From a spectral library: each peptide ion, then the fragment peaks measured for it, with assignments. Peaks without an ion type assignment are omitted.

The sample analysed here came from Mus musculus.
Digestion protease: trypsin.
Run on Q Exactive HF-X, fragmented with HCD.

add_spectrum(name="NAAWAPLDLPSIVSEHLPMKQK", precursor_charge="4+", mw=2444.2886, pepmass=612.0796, x=[186.087, 257.125, 275.171, 326.171, 403.268, 443.203, 497.212, 498.610, 514.240, 598.825, 631.360, 747.410, 861.467, 1097.575, 1196.645, 1396.771, 1493.804], relInt=[39, 38, 23, 68, 25, 19, 16, 18, 62, 18, 81, 100, 21, 25, 15, 4, 8], annotation=["b2", "b3", "y2", "int PLD", "y3", "b4", "b5-NH3", "y13^3+", "b5", "y10^2+", "y5", "y13^2+", "y15^2+", "y9", "y10", "y12", "y13"])
Est. probability: 99%

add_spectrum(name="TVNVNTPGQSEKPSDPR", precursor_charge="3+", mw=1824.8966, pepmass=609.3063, x=[173.129, 175.119, 186.124, 201.123, 214.119, 216.098, 255.144, 272.172, 300.119, 315.166, 328.162, 386.241, 414.237, 428.212, 429.208, 499.214, 571.283, 599.296, 627.310, 706.845, 813.396, 915.453, 1197.588], relInt=[42, 9, 11, 14, 8, 3, 3, 100, 1, 12, 2, 1, 2, 1, 2, 1, 3, 3, 4, 2, 3, 1, 4], annotation=["a2", "y1", "int VN-CO", "b2", "int VN", "int NT", "y2-NH3", "y2", "int PSD", "b3", "int NVN", "a4", "b4", "int KPSD", "int NVNT", "int PGQSE", "y5", "y11^2+", "int PGQSEK", "y13^2+", "y15^2+", "y8", "y11"])
Est. probability: 99%